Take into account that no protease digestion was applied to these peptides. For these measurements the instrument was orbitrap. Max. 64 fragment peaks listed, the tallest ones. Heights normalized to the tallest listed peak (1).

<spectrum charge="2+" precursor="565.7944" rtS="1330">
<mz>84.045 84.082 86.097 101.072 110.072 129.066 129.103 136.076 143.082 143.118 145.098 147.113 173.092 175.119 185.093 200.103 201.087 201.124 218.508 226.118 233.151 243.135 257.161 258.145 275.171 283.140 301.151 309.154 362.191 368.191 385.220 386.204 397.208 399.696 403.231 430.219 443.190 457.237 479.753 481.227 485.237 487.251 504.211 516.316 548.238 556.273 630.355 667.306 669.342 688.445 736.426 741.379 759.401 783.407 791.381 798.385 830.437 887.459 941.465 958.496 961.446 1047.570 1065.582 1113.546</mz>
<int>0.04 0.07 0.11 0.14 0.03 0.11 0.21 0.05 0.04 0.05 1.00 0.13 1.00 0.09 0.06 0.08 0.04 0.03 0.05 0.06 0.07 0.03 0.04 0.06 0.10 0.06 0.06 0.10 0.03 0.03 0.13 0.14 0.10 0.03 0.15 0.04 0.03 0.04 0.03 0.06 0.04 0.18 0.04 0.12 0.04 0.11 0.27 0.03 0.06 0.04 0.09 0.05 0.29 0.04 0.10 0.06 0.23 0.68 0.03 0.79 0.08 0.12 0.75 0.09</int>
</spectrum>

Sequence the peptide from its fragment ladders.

The 2+ precursor at m/z 565.7944 corresponds to a neutral mass of 1129.574 Da.

With water plus a proton (19.018) as the starting point, the y ladder from the C-terminus reads:
y1 147.113: +128.095 = K
y2 275.171: +128.058 = Q
y3 403.231: +128.060 = Q
y4 516.316: +113.085 = L/I
y5 630.355: +114.039 = N
y6 759.401: +129.046 = E
y7 830.437: +71.036 = A
y8 887.459: +57.022 = G
y9 958.496: +71.037 = A
From: last y ion; to: whole peptide (MH+); difference: 172.09 = a gap (could be A + T, in either order)

Reading from the N-terminal end, the b series starts at a proton (1.007):
b2 173.092: +172.085 = a gap (could be A + T, in either order)
b ion 301.151: +128.059 = a gap (could be Q, or A + G, in either order)

The steps fix [172.085]AGAENLQQK, where a mass stands for residues that they leave open. I and L are not distinguished.

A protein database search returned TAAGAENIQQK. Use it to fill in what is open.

172.085: TA, 172.085 by calculation
Total: 1129.573 Da calculated, 1129.574 Da from the precursor.

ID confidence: 0.99
Peak labels: 147.113 y1; 275.171 y2; 403.231 y3; 516.316 y4; 630.355 y5; 759.401 y6; 830.437 y7; 887.459 y8; 958.496 y9; 479.753 y9(2+); 173.092 b2; 301.151 b4; 129.103 y1-H2O; 257.161 y2-H2O; 258.145 y2-NH3; 385.220 y3-H2O; 386.204 y3-NH3; 941.465 y9-NH3; 226.118 b3-H2O; 283.140 b4-H2O; 145.098 a2; 129.066 internal AG; 143.082 internal AA; 200.103 internal AAG; 201.087 internal AE; 485.237 internal ENIQ; 84.045 imm. E-H2O; 84.082 imm. K-NH3; 86.097 imm. L/I; 101.072 imm. Q